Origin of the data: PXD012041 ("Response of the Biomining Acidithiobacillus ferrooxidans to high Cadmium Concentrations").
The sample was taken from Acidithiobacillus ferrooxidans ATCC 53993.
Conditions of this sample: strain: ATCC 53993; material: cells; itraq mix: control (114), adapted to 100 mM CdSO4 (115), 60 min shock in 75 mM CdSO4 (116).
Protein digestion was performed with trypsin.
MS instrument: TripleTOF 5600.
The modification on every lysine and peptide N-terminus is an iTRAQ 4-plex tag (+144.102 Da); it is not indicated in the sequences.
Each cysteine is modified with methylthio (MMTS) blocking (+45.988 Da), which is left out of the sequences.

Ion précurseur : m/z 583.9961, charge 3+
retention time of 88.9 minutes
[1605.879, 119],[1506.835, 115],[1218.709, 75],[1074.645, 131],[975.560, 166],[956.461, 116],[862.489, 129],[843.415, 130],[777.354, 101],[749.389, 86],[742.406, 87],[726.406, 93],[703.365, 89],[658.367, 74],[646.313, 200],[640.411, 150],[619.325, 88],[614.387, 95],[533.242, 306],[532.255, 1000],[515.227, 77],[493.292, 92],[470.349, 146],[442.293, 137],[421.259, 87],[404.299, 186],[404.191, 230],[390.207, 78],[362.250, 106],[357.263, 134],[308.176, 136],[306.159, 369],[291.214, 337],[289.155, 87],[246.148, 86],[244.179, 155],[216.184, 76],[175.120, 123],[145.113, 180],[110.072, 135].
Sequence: VILLGHLGRDPEMR
Est. probability: 0.90
Also possible: none
Modified residues: only the fixed ones | Elemental formula: C74[13C]3H132N23[15N]O20S | Precursor mass error: -10.1 ppm | Share of listed intensity explained: 42% | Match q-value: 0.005 | Observed mass: 1748.966 Da
Annotation: [(175.120, "y1"), (306.159, "y2"), (532.255, "y4"), (1506.835, "y13"), (244.179, "b1"), (357.263, "b2"), (470.349, "b3"), (515.227, "y4-NH3"), (956.461, "y8-NH3"), (216.184, "a1"), (308.176, "int LGH"), (421.259, "int LLGH"), (110.072, "imm(H)")]